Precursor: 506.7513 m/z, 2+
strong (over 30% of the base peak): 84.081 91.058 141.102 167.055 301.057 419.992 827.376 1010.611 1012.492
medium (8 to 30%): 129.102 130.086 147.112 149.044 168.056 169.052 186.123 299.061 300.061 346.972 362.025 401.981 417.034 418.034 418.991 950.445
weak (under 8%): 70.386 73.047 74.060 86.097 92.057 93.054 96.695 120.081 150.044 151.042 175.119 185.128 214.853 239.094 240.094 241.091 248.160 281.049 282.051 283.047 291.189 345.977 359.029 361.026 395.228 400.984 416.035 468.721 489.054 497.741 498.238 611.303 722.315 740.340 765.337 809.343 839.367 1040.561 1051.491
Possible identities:
#1 [+57.0215]-KSETDFTK (30%)
#2 K[+57.0215]SETDFTK (10%)
Observed mass: 1011.488 Da
Peaks accounted for (first sequence):
74.060	imm T
84.081	imm K-NH3
120.081	imm F
129.102	y1-H2O
130.086	y1-NH3
147.112	y1
186.123	b1
248.160	y2
395.228	y3
497.741	precursor-H2O²⁺
498.238	precursor-NH3²⁺
611.303	y5
740.340	y6
765.337	b6
827.376	y7
1012.492	precursor

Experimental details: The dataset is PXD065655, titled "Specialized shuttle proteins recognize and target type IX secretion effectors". Species of origin: Flavobacterium johnsoniae. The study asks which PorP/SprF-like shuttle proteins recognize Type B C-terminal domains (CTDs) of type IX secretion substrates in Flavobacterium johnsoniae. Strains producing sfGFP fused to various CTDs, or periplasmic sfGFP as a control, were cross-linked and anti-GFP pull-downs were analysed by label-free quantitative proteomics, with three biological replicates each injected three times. Sample details: strain: CJ1827 (streptomycin-resistant derivative of ATCC 17061); material: cell lysate; medium: Casitone Yeast Extract (CYE); extract: anti-GFP co-immunoprecipitation after DSSO cross-linking. Proteins were subjected to digestion with trypsin. The mass spectrometer used for acquisition was Q Exactive Plus. These are deconvoluted peaks, so an ion of higher charge, the precursor included, can appear at its 1+ m/z.